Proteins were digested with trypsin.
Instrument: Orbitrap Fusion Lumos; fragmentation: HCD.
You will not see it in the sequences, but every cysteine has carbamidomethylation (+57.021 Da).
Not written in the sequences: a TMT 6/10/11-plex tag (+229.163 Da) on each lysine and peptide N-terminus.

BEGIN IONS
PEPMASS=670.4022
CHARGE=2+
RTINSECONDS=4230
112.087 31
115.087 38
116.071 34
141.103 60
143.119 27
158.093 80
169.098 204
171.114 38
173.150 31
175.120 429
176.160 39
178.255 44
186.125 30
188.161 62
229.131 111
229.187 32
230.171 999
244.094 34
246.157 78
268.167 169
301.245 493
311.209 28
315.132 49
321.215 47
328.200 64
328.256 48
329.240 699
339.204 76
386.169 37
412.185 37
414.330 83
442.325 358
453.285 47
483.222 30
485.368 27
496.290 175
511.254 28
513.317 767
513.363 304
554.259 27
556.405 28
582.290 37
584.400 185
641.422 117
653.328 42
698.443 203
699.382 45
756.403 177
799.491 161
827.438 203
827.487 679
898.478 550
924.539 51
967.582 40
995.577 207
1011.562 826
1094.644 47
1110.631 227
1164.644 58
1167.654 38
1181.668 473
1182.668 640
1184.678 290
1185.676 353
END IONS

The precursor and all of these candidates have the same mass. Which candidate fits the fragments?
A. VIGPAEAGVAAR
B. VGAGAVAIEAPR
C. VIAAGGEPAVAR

Result: C, VIAAGGEPAVAR.

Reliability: 99%
Assignments: 230.17 cleaved tag, 1011.56 y(11), 513.32 y(5), 329.24 b(1), 827.49 b(7), 898.48 y(10), 301.25 a(1), 175.12 y(1), 442.33 b(2), 513.36 b(3), 995.58 b(9), 169.10 internal-PA, 698.44 b(6), 827.44 y(9), 584.40 b(4), 756.40 y(8), 496.29 y(5)-NH3, 268.17 internal-PAV, 799.49 a(7), 641.42 b(5), 229.13 y(2)-NH3, 414.33 a(2), 158.09 y(1)-NH3, 246.16 y(2), 339.20 internal-PAVA, 328.20 y(3)-NH3, 141.10 internal-PA-CO, 924.54 b(8), 315.13 internal-AGGE, 1094.64 b(10), 699.38 y(7), 967.58 a(9), 171.11 internal-AV, 244.09 internal-GGE, 112.09 Imm-R-NH3, 556.41 a(4), 143.12 internal-AV-CO, 485.37 a(3)